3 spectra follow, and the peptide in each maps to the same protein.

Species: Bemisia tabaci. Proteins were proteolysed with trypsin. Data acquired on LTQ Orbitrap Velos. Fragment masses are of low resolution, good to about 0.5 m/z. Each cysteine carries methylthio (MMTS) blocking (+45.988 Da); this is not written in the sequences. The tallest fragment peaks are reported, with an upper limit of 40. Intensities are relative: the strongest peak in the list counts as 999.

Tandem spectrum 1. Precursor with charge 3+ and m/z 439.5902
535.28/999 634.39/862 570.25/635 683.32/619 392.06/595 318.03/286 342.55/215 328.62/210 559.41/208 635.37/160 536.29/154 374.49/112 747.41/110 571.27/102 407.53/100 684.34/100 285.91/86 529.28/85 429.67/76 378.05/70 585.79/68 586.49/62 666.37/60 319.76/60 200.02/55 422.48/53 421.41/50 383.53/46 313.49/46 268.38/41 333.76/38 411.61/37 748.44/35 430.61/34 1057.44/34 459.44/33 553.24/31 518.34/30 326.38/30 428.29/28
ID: AQIEQIVQFLK
Probability: 0.99
Next best: none in contention
What each peak is: 535.28 y4; 634.39 y5; 318.03 y5²⁺; 747.41 y6; 374.49 y6²⁺; 559.41 y9²⁺; 200.02 b2; 570.25 b5; 285.91 b5²⁺; 683.32 b6; 342.55 b6²⁺; 392.06 b7²⁺; 1057.44 b9; 529.28 b9²⁺; 585.79 b10²⁺; 518.34 y4-NH3; 553.24 b5-NH3; 666.37 b6-NH3; 536.29 y4+i; 571.27 b5+i; 635.37 y5+i; 684.34 b6+i; 748.44 y6+i

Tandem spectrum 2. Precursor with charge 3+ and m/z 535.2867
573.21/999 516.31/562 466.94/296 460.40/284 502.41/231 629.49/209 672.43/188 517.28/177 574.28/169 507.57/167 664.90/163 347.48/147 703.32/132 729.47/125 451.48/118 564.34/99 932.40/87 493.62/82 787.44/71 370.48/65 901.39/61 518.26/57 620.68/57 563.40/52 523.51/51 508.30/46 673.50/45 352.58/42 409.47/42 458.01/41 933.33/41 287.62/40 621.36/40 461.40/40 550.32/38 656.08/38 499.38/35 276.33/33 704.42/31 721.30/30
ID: RNVFGENDVLIAEK
Probability: 0.99
Next best: none in contention
What each peak is: 460.40 y4; 672.43 y6; 787.44 y7; 901.39 y8; 451.48 y8²⁺; 703.32 b6; 932.40 b8; 466.94 b8²⁺; 629.49 b11²⁺; 664.90 b12²⁺; 729.47 b13²⁺; 573.21 y5 or b10²⁺; 461.40 y4+i; 673.50 y6+i; 704.42 b6+i; 933.33 b8+i

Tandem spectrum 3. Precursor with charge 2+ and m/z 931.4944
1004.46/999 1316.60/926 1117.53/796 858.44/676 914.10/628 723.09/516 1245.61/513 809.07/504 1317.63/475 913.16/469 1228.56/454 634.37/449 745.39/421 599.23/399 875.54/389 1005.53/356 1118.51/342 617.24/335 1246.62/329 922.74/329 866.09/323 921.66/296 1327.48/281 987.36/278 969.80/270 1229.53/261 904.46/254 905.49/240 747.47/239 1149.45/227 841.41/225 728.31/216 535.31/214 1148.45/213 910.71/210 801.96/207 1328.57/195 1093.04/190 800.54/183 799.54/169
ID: MNGDKAQIEQIVQFLK
Probability: 0.99
Next best: none in contention
What each peak is: 535.31 y4; 634.37 y5; 747.47 y6; 875.54 y7; 1004.46 y8; 1117.53 y9; 1245.61 y10; 1316.60 y11; 723.09 y12²⁺; 809.07 y14²⁺; 866.09 y15²⁺; 617.24 b6; 745.39 b7; 858.44 b8; 987.36 b9; 1228.56 b11; 1327.48 b12; 801.96 b14²⁺; 599.23 b6-H2O; 728.31 b7-NH3; 841.41 b8-NH3; 922.74 prec-H2O²⁺; 1005.53 y8+i; 1118.51 y9+i; 1229.53 b11+i; 1246.62 y10+i; 1317.63 y11+i; 1328.57 b12+i

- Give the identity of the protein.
  Triosephosphate isomerase (BEMITA_LOCUS9604, A0A7S5HG25).

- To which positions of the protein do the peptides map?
  MNGDKAQIEQIVQFLK (13-28), AQIEQIVQFLK (18-28), RNVFGENDVLIAEK (98-111).

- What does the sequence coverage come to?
  Coverage: 30 of 247 residues, 12%.